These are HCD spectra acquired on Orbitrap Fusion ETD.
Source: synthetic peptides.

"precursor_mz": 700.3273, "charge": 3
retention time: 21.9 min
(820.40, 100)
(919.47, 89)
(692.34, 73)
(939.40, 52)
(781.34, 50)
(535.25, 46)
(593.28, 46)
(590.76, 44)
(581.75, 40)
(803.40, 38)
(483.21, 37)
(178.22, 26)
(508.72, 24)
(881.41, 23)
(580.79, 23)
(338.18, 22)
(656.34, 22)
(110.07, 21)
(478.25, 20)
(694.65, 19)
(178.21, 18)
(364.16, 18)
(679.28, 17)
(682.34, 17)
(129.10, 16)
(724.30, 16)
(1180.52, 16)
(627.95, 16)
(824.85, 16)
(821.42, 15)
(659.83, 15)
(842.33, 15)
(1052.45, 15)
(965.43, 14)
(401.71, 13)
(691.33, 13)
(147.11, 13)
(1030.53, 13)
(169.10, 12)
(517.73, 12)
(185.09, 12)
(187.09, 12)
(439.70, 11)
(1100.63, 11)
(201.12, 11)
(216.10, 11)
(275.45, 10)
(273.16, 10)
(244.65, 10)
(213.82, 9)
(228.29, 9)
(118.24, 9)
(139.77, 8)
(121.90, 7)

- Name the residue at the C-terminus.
  The residue is lysine (K).

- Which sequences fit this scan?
  PEHC(+57.02)LSGPSSQVQVDTTEK
Certainty: very strong, 99%

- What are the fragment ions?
  immonium H 110.07, y1-H2O 129.10, y1 147.11, internal-PS 185.09, internal-LS 201.12, internal-SQ 216.10, b3 364.16, y7-H2O++ 401.71, b8++ 439.70, y4 478.25, b9++ 483.21, b10-H2O++ 517.73, b11-H2O++ 581.75, b11++ 590.76, y5 593.28, y12++ 659.83, y6 692.34, precursor-NH3+++ 694.65, b6 724.30, b7 781.34, y7-NH3 803.40, y7 820.40, y8 919.47, b9 965.43, y9-NH3 1030.53, b10 1052.45, b11 1180.52

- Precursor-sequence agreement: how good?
  m/z (calc) = 700.3285; error = -1.7 ppm.

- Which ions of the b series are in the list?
  b3, b6, b7, b8, b9, b10 and b11.